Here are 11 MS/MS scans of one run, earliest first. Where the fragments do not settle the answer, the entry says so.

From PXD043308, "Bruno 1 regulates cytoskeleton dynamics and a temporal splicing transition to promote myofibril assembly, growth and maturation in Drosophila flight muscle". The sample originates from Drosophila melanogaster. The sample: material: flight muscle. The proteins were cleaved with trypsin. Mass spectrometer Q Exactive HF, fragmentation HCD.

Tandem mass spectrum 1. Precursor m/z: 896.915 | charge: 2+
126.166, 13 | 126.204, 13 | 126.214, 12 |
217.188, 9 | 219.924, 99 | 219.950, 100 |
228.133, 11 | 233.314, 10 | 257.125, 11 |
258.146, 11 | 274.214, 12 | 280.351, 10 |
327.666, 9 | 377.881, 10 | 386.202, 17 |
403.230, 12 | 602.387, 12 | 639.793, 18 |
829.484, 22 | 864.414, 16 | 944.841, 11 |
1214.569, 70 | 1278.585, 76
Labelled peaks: 1278.585 y11+ | 639.793 y11++ | 258.146 b3+ +TGV | 386.202 b4+ +Q | 1214.569 y11-CH4SO+ | 864.414 prec-CH4SO++
Top candidate: TGVQQPGENDVHM(+15.99)HAR selected as M+1
Assignment confidence: 0.55
Competing matches: something else (confidence 0.45)
Neutral mass: 1791.815 Da (M+1 peak)

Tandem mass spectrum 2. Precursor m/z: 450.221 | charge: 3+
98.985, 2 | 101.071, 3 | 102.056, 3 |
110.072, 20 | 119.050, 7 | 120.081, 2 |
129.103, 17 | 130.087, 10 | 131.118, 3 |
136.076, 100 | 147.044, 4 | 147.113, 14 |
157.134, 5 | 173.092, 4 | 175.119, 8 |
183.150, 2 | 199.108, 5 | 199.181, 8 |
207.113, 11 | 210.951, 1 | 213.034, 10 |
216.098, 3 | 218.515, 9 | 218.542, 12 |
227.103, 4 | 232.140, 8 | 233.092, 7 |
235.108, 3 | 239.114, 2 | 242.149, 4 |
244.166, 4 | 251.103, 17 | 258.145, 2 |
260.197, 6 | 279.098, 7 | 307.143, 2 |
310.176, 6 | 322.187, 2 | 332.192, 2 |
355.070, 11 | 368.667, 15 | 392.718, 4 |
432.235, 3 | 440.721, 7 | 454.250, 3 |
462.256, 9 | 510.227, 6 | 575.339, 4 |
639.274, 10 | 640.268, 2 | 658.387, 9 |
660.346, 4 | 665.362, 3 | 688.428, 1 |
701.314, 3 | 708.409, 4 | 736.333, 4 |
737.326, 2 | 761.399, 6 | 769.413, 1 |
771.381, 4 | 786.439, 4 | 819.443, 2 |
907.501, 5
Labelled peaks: 147.113 y1+ +K | 310.176 y2+ +Y | 708.409 y5+ +NK(+57.02)V | 907.501 y7+ +AQ | 454.250 y7++ | 279.098 b2+ +YD | 129.103 y1-H2O+ | 130.087 y1-NH3+ | 819.443 y6-NH3+ | 251.103 a2+ | 101.071 imm(Q) | 136.076 imm(Y)
Top candidate: YDYAQNK(+57.02)VYK
Assignment confidence: 0.70
Competing matches: something else (confidence 0.30)
Neutral mass: 1347.641 Da

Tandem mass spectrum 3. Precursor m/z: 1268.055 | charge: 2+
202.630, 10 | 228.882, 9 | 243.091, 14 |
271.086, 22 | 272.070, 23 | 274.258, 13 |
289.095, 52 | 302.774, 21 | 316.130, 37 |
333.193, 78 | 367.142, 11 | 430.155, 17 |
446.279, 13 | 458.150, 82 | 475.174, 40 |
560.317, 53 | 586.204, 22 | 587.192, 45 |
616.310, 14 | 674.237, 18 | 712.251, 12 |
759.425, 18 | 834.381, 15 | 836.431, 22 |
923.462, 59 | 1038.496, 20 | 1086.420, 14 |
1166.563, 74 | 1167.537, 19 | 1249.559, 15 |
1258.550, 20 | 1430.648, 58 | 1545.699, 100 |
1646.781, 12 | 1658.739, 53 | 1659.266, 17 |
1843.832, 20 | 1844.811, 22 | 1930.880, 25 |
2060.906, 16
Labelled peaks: 333.193 y2+ +WK | 446.279 y3+ +I | 560.317 y4+ +N | 836.431 y6+ +FE | 923.462 y7+ +S | 1038.496 y8+ +D | 1166.563 y10+ +GA | 1430.648 y12+ +YT | 1545.699 y13+ +D | 1658.739 y14+ +I | 1843.832 y16+ +GQ | 1930.880 y17+ +S | 289.095 b2+ +QC(+57.02) | 475.174 b3+ +W | 271.086 b2-H2O+ | 272.070 b2-NH3+ | 458.150 b3-NH3+ | 586.204 b4-H2O+ | 587.192 b4-NH3+ | 674.237 b5-NH3+ | 1086.420 b9-H2O+ | 1258.550 prec-H2O++ | 316.130 WE internal
Top candidate: QC(+57.02)WESGQIDYTGADSFENIWK selected as M+1
Assignment confidence: 0.99
Formula: C112H156N28O38S
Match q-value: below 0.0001
Neutral mass: 2534.095 Da (M+1 peak)
Order not shown by the fragments: Q1-C2, G6-Q7, Y10-T11, G12-A13, F16-E17, W20-K21

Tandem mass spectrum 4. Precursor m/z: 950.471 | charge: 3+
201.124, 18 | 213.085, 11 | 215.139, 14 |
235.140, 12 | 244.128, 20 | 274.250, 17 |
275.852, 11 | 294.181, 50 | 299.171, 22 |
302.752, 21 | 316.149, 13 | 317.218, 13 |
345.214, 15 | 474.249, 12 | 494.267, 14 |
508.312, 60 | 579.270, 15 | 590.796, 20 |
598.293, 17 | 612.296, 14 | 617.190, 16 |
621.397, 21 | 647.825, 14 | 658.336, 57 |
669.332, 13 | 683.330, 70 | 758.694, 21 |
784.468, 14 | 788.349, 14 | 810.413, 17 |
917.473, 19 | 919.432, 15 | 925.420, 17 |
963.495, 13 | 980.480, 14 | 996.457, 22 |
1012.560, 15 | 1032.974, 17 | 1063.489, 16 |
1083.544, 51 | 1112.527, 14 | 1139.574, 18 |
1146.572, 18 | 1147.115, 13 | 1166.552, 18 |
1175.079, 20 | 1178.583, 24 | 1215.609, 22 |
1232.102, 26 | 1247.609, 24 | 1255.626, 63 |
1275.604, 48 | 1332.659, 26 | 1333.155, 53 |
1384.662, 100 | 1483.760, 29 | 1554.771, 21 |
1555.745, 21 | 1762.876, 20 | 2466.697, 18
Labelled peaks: 294.181 y2+ +FK | 508.312 y4+ +TL | 621.397 y5+ +L | 784.468 y6+ +Y | 1012.560 y8+ +NN | 1255.626 y11+ +GDA | 1384.662 y12+ +E | 1483.760 y13+ +V | 1554.771 y14+ +A | 1762.876 y16+ +HA | 1232.102 y22++ | 1275.604 y23++ +S | 299.171 b3+ +GQL | 612.296 b11++ | 647.825 b12++ +A | 683.330 b13++ +A | 1032.974 b20++ | 590.796 y10-H2O++ | 201.124 LS internal | 215.139 LT internal | 316.149 LSD internal
Top candidate: GQLSDALTHYHAAVEGDANNYLTLFK selected as M+1
Assignment confidence: 0.99
Formula: C127H190N34O41
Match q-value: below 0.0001
Neutral mass: 2848.391 Da (M+1 peak)
Order not shown by the fragments: G1-L3, D5-Y10, G16-A18, T23-L24, F25-K26

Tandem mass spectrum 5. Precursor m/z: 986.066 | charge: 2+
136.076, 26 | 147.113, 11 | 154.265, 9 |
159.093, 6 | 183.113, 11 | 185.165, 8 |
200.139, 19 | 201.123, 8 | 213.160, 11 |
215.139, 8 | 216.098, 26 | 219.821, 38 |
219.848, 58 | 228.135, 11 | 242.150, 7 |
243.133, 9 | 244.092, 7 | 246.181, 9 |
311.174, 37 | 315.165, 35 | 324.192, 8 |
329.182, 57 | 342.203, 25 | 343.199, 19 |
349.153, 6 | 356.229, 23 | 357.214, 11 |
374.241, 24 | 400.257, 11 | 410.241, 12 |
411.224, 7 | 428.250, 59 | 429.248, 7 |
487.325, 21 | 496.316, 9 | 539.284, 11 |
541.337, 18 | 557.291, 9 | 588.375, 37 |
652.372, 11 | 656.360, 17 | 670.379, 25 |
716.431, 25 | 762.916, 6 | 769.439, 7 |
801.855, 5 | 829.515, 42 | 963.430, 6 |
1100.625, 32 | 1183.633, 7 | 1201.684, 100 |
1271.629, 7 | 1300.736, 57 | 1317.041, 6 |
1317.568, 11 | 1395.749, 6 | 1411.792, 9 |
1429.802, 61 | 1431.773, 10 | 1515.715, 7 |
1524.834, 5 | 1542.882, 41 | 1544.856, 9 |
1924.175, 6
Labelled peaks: 147.113 y1+ +K | 246.181 y2+ +V | 374.241 y3+ +Q | 487.325 y4+ +I | 588.375 y5+ +T | 716.431 y6+ +Q | 829.515 y7+ +L | 1100.625 y10+ +DGV | 1201.684 y11+ +T | 1300.736 y12+ +V | 1429.802 y13+ +E | 1542.882 y14+ +L | 201.123 b2+ +LS | 329.182 b3+ +Q | 428.250 b4+ +V | 541.337 b5+ +L | 670.379 b6+ +E | 769.439 b7+ +V | 356.229 y3-H2O+ | 357.214 y3-NH3+ | 1411.792 y13-H2O+ | 183.113 b2-H2O+ | 311.174 b3-H2O+ | 410.241 b4-H2O+ | 411.224 b4-NH3+ | 652.372 b6-H2O+ | 400.257 a4+ | 185.165 VL-CO internal | 200.139 QV-CO internal | 213.160 VL internal | 215.139 TI internal | 216.098 SQ internal | 228.135 QV internal | 242.150 LQ internal | 243.133 LE internal | 315.165 SQV internal | 324.192 VLE-H2O internal | 342.203 VLE internal | 343.199 LQT internal
Top candidate: LSQVLEVTDGVLQTIQVK selected as M+1
Assignment confidence: 0.99
Formula: C87H152N22O29
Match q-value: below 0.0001
Neutral mass: 1970.117 Da (M+1 peak)
Order not shown by the fragments: L1-S2, D9-V11

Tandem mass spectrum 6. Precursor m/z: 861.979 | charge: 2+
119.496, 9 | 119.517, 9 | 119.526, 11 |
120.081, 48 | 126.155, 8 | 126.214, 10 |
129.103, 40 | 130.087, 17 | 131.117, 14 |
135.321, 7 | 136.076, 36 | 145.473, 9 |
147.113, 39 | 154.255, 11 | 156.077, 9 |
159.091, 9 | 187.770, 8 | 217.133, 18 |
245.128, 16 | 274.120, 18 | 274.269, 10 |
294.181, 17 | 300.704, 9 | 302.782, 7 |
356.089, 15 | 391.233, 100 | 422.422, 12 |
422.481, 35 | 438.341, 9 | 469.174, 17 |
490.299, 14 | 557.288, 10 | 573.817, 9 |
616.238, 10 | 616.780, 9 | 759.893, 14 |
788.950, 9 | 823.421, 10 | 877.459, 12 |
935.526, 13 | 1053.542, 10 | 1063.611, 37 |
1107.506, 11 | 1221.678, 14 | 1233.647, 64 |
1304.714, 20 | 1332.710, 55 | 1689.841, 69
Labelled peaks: 147.113 y1+ +K | 294.181 y2+ +F | 391.233 y3+ +P | 490.299 y4+ +V | 1063.611 y9+ | 1221.678 y11+ +SA | 1233.647 b12+ | 1332.710 b13+ +V | 129.103 y1-H2O+ | 130.087 y1-NH3+ | 274.120 b3-H2O+ | 1304.714 a13+ | 217.133 PF-CO internal | 245.128 PF internal | 120.081 imm(F)
Top candidate: FSGPISAPVLLEVPFK and a sodium ion in place of a proton (+21.982 Da), position not fixed by the fragments
Assignment confidence: 0.40
Competing matches: something else (confidence 0.60)
Neutral mass: 1721.943 Da

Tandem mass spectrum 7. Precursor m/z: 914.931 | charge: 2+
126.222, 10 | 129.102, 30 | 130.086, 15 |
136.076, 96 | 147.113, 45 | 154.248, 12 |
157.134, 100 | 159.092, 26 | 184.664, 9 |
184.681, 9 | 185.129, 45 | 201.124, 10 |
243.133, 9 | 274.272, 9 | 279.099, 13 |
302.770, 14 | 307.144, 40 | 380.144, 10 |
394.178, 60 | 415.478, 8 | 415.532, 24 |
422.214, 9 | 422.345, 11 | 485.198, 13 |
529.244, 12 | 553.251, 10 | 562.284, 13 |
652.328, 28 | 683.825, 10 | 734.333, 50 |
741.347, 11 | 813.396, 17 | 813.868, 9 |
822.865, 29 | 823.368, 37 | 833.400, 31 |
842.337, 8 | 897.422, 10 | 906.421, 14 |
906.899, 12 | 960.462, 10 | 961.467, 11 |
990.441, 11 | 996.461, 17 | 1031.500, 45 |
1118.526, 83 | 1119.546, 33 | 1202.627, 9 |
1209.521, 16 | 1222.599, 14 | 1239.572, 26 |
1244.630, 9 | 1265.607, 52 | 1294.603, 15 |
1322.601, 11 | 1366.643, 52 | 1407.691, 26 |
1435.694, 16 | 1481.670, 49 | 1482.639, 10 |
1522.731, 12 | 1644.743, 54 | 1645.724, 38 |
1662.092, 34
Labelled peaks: none
Top candidate: not identified
Neutral mass: 1827.847 Da

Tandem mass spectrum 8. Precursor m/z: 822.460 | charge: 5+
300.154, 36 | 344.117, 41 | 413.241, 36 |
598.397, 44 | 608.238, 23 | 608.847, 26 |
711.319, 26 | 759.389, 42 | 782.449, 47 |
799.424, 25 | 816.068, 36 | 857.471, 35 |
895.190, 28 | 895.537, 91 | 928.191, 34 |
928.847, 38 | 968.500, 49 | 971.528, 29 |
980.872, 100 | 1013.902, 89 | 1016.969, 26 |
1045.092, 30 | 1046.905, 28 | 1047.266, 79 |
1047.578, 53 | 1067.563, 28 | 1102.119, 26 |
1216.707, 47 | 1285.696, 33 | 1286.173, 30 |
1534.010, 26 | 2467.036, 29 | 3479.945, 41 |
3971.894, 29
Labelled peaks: 598.397 y5+ | 1216.707 y11+ | 608.847 y11++ | 782.449 y14++ +PLH | 1045.092 y18++ | 1285.696 y23++ | 857.471 y23+++ | 928.191 y25+++ +VL | 980.872 y27+++ +SA | 1013.902 y28+++ +V | 1046.905 y29+++ +V | 413.241 b4+ | 968.500 b9+ | 1067.563 b10+ +V | 300.154 IEG internal | 344.117 NND internal
Top candidate: LIEGINNDVVVSAVLSGSHIFIQHPLHPSHPSLPLLQK selected as M+2
Assignment confidence: 0.90
Formula: C188H301N51O52
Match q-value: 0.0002
Neutral mass: 4107.264 Da (M+2 peak)
Order not shown by the fragments: L1-G4, I5-V9, S12-A13, V14-L15, S16-I20, F21-H24, P25-H27, P28-L33, P34-K38

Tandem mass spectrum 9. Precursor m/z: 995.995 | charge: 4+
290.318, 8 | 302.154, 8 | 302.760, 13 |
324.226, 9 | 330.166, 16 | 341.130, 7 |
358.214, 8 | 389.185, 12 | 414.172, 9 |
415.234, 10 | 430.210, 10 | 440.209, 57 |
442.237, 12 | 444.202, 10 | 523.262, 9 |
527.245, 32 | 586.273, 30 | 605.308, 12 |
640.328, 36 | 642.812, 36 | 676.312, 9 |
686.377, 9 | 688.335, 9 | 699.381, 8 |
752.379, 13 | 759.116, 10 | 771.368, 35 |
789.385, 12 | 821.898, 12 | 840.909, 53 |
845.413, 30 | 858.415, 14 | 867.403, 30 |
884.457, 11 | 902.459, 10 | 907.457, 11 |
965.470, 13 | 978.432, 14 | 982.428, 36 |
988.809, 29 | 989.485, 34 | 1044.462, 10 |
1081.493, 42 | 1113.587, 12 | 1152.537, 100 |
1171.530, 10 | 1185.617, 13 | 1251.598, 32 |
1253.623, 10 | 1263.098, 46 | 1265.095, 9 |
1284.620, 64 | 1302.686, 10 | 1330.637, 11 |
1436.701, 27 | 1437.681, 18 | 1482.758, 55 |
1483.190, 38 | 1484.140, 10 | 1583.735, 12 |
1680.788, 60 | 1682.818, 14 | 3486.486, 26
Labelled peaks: 442.237 y4+ | 605.308 y5+ +Y | 752.379 y6+ +F | 867.403 y7+ +D | 982.428 y8+ +D | 1081.493 y9+ +V | 1152.537 y10+ +A | 1251.598 y11+ +V | 1436.701 y14+ +GGA | 1583.735 y15+ +F | 1680.788 y16+ +P | 840.909 y16++ | 1263.098 y23++ | 988.809 y28+++ | 330.166 b3+ +TID | 789.385 b8+ | 902.459 b9+ +I | 527.245 b6-H2O+ | 640.328 b7-H2O+ | 771.368 b8-H2O+ | 884.457 b9-H2O+ | 302.154 GLM internal | 324.226 IIP internal | 358.214 LMI internal | 389.185 SGLM internal | 415.234 LPFG internal | 430.210 PFGGA internal
Top candidate: TIDASGLMIIPGGIDPHTHMQLPFGGAVAVDDFYHGTK selected as M+2
Assignment confidence: 0.85
Competing matches: something else (confidence 0.15)
Formula: C179H272N46O53S2
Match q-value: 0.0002
Neutral mass: 3979.951 Da (M+2 peak)
Order not shown by the fragments: T1-D3, A4-M8, P11-D15, P16-L22, G25-A27, H35-K38

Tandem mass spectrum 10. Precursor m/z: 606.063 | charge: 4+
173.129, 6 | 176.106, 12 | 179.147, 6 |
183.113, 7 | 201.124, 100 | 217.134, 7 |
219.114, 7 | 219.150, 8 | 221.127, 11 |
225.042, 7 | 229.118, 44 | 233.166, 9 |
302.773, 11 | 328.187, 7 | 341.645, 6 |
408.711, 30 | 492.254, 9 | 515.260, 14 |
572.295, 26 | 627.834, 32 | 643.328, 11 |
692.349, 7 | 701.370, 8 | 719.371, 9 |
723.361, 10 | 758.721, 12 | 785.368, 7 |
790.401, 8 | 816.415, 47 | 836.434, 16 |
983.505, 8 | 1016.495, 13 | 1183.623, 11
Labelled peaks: 515.260 y5+ | 723.361 y7+ +AH | 836.434 y8+ +L | 983.505 y9+ +F | 492.254 y9++ | 1183.623 y11+ +SL | 627.834 y12++ +A | 701.370 y13++ +F | 229.118 b2+ +DL | 328.187 b3+ +V | 758.721 b22+++ | 201.124 a2+ | 219.114 FA internal
Top candidate: DLVFTGTGDLFASLFLAHSHGSK selected as M+1
Assignment confidence: 0.90
Formula: C111H166N28O33
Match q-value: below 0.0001
Neutral mass: 2420.223 Da (M+1 peak)
Order not shown by the fragments: D1-L2, F4-L10, S13-L14, A17-H18, S19-S22

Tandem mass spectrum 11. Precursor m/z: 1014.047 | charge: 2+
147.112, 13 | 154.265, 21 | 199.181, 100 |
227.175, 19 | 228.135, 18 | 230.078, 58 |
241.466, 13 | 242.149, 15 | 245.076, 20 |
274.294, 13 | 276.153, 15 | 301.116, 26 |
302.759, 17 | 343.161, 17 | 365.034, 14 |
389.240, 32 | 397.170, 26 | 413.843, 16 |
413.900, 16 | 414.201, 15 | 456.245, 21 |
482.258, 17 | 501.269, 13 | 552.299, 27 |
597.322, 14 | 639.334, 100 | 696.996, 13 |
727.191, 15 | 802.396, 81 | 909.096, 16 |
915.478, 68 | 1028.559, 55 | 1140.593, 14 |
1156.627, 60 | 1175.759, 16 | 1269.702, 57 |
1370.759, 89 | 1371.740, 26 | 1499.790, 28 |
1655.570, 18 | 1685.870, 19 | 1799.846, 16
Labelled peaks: 147.112 y1+ +K | 276.153 y2+ +E | 389.240 y3+ +L | 552.299 y4+ +Y | 639.334 y5+ +S | 802.396 y6+ +Y | 915.478 y7+ +L | 1028.559 y8+ +L | 1156.627 y9+ +Q | 1269.702 y10+ +L | 1370.759 y11+ +T | 1499.790 y12+ +E | 1685.870 y14+ +DA | 227.175 b2+ +LL | 456.245 b4+ +ND | 199.181 a2+ | 228.135 LN internal | 230.078 ND internal | 242.149 LQ internal | 301.116 NDA internal | 343.161 LND internal
Top candidate: LLNDAETLQLLYSYLEK selected as M+1
Assignment confidence: 0.99
Formula: C93H148N20O30
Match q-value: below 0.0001
Neutral mass: 2026.079 Da (M+1 peak)
Order not shown by the fragments: none